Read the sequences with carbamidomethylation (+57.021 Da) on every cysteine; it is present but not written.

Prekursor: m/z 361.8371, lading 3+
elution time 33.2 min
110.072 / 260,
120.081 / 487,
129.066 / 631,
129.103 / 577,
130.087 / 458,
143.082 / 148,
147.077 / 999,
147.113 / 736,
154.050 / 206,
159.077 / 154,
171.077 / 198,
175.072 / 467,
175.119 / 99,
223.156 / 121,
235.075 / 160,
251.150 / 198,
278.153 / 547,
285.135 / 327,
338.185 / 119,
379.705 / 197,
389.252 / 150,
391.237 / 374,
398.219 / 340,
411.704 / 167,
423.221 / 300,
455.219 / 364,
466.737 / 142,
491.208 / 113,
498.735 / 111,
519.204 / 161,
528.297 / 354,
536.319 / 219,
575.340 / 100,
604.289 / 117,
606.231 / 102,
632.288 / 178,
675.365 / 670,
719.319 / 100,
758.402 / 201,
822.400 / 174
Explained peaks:
mz,ion
147.113,y1
278.153,y2
391.237,y3
528.297,y4
675.365,y5
338.185,y5^2
822.400,y6
411.704,y6^2
455.219,y7^2
498.735,y8^2
175.072,b2
129.103,y1-H2O
130.087,y1-NH3
758.402,y6-CH4SO
379.705,y6-CH4SO^2
423.221,y7-CH4SO^2
466.737,y8-CH4SO^2
147.077,a2
223.156,internal HI-CO
235.075,internal SM[Oxidation]
251.150,internal HI
285.135,internal FH
398.219,internal FHI
519.204,internal SM[Oxidation]FH
110.072,Imm-H
120.081,Imm-F
Matches:
  SSSM[Oxidation]FHIMK (99%)
Modifications: oxidation on M4
Formula: C46H74N12O14S2
Protein: Aromatase (CYP19A1, P11511)
Organism: Homo sapiens
Observed mass: 1082.489 Da
Order taken from the database: none

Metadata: Sample organism: Homo sapiens. The digestion used trypsin. Tandem mass spectra were obtained by HCD.